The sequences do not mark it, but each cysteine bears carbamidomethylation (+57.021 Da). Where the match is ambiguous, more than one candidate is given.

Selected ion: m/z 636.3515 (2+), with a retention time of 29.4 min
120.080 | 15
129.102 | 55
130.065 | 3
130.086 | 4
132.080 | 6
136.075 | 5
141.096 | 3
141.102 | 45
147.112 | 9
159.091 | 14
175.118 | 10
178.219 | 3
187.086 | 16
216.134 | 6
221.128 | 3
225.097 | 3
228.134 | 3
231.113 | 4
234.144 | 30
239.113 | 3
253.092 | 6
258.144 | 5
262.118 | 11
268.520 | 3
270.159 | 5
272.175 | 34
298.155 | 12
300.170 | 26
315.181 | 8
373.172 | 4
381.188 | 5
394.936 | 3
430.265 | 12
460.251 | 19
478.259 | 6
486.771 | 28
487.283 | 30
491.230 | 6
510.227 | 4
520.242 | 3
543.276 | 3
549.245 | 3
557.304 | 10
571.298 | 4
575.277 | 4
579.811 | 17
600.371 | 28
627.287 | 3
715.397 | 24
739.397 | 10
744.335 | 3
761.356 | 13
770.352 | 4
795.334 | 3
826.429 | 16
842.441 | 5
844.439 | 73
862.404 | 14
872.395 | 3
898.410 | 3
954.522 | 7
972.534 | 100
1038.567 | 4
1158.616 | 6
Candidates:
- LWKEDIGPVSK (confidence 0.99)
Modified residues: none; Monoisotopic mass: 1270.6921 Da; Mass error: -2.9 ppm; Measured neutral mass: 1270.688 Da; Order not fixed by the main ion series: P8-V9
Marked peaks: 129.102 [y(1)-H2O]; 130.086 [y(1)-NH3]; 147.112 [y(1)]; 159.091 [imm(W)]; 216.134 [y(2)-H2O]; 234.144 [y(2)]; 258.144 [KE internal]; 272.175 [a(2)]; 300.170 [b(2)]; 315.181 [WK internal]; 373.172 [KED internal]; 430.265 [y(4)]; 478.259 [y(9)-NH3++]; 486.771 [y(9)++]; 487.283 [y(5)]; 557.304 [b(4)]; 571.298 [y(10)-NH3++]; 579.811 [y(10)++]; 600.371 [y(6)]; 715.397 [y(7)]; 826.429 [y(8)-H2O]; 842.441 [b(7)]; 844.439 [y(8)]; 954.522 [y(9)-H2O]; 972.534 [y(9)]; 1038.567 [b(9)]; 1158.616 [y(10)]

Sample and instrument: Organism of origin: Flavobacterium johnsoniae UW101. Conditions of this sample: strain: UW101; extract: SDS-PAGE gel bands, trypsin digest. Cleavage enzyme: trypsin. Instrument for these spectra: Orbitrap Fusion Lumos.